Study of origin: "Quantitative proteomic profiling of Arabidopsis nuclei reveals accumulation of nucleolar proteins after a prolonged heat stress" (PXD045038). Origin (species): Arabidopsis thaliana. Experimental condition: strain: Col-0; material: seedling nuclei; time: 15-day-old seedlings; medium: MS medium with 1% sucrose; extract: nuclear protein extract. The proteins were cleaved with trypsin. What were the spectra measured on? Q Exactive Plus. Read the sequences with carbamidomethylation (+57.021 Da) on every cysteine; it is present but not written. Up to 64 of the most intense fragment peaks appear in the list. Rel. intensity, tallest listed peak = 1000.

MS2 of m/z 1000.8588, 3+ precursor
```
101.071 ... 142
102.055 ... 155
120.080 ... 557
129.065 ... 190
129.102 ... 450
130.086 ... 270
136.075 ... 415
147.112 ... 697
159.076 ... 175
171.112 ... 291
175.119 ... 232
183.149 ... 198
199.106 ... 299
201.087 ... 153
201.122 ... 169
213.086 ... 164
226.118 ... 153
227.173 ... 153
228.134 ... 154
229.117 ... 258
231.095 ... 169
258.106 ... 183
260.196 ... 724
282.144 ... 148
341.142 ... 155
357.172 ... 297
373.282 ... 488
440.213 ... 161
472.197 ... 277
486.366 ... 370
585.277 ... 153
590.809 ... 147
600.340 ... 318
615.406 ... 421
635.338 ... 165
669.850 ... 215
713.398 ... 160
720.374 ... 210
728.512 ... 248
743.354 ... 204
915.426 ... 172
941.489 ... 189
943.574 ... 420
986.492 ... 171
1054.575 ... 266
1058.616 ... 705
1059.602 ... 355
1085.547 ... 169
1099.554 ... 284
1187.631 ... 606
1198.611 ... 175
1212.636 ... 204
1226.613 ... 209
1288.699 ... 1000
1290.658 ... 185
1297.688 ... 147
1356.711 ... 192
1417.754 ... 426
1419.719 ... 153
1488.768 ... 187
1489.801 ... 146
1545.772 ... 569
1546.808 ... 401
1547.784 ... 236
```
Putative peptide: ASPTTGDIKDILGSVGAETEDSQIELLLK [99%]
Molecular formula: C129H218N32O49; Error: -0.2 ppm; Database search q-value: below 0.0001; Precursor neutral mass: 2999.555 Da; Stretches of unproven order: A1-S2, P3-T4, T5-I8, K9-D10, S22-I24
Fragment assignments:
1288.699 → y11
260.196 → y2
1058.616 → y9
147.112 → y1
1187.631 → y10
1545.772 → y14
373.282 → y3
129.102 → y1-H2O
1417.754 → y12
615.406 → y5
943.574 → y8
486.366 → y4
199.106 → int PT
357.172 → b4
171.112 → int LG
1099.554 → b11
130.086 → y1-NH3
229.117 → int DI
669.850 → b14-H2O++
743.354 → b8
1212.636 → b12
1356.711 → b14
129.065 → int GA
1488.768 → y13
258.106 → int GAE
159.076 → b2
986.492 → b10
201.122 → int DI-CO
231.095 → int ET
635.338 → b13++
213.086 → int ET-H2O
440.213 → b5-H2O
102.055 → immonium E
228.134 → a3
227.173 → int IL
201.087 → int AE
101.071 → immonium Q